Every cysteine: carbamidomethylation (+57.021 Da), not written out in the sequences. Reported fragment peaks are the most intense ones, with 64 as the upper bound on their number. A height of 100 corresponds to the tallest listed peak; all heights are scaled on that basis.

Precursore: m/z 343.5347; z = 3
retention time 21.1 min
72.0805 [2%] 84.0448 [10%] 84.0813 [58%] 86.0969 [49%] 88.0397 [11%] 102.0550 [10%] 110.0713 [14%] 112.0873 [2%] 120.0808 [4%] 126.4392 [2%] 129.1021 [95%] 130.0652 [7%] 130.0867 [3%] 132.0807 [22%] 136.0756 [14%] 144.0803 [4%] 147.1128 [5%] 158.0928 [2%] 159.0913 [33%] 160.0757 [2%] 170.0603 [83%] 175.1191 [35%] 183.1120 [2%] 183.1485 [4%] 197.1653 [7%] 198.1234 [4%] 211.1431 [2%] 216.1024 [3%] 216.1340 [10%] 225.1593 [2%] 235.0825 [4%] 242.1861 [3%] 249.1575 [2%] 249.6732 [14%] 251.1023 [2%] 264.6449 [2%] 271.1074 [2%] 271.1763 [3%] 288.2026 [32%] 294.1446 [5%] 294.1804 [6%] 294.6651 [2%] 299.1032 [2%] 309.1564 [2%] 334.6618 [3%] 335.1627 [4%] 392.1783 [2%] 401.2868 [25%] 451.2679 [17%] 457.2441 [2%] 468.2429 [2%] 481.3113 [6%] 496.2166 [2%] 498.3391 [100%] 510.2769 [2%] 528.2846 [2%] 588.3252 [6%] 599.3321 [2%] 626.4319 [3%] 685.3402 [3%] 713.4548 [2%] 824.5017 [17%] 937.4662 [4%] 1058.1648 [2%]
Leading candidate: WESKPLLR, 99%
PTMs: none
Chemical formula: C48H77N13O12
Monoisotopic mass: 1027.5815 Da
Explained intensity: 54%
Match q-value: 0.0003
Taxon: Sordaria macrospora
Neutral mass: 1027.582 Da
Residues the ladder does not order: W1-S3
Peak assignments:
ion	m/z
y1	175.1191
y2	288.2026
y3	401.2868
y4	498.3391
y4²⁺	249.6732
y5	626.4319
y1-NH3	158.0928
y2-NH3	271.1763
y4-NH3	481.3113
y7-H2O	824.5017
PL-CO internal	183.1485
SK-H2O internal	198.1234
PL internal	211.1431
SK internal	216.1340
immonium E-H2O	84.0448
immonium K-NH3	84.0813
immonium L/I	86.0969
immonium E	102.0550
immonium R-NH3	112.0873
immonium W	159.0913

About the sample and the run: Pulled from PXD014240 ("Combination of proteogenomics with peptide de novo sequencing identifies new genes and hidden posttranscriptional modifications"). This sample is of Sordaria macrospora origin. Recorded for this sample: strain: R19027 (wild type); genotype: wild type; genome: PRJNA391581; material: mycelium; time: 7 days; medium: BMM liquid medium; method: trypsin digestion, pH 8. The digesting enzyme was trypsin.